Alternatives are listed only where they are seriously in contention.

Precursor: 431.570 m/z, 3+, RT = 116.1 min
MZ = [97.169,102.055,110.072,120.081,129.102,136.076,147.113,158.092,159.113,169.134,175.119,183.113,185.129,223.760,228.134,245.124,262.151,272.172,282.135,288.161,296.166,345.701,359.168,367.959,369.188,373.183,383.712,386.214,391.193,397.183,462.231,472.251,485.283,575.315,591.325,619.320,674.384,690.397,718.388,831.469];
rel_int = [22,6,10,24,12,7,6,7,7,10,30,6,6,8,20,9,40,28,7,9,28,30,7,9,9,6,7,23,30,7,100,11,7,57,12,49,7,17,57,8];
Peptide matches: {"SDRLFVLAESR": 0.99}
Mods: none | Intensity explained: 65% | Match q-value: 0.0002 | Organism: Drosophila melanogaster | Neutral mass: 1291.688 Da | Stretches of unproven order: S1-R3
Peak labels: 175.119 is y1 | 262.151 is y2 | 391.193 is y3 | 462.231 is y4 | 575.315 is y5 | 288.161 is y5²⁺ | 674.384 is y6 | 359.168 is b3 | 472.251 is b4 | 619.320 is b5 | 718.388 is b6 | 831.469 is b7 | 158.092 is y1-NH3 | 245.124 is y2-NH3 | 373.183 is y3-H2O | 591.325 is a5 | 690.397 is a6 | 185.129 is LA internal | 102.055 is immonium E | 120.081 is immonium F

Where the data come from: The analysed material came from Drosophila melanogaster. The sample: strain: S2R+; material: cells; genotype: control knockdown (lacZ dsRNA). Protease: trypsin. Which instrument and fragmentation? Q Exactive Plus and HCD.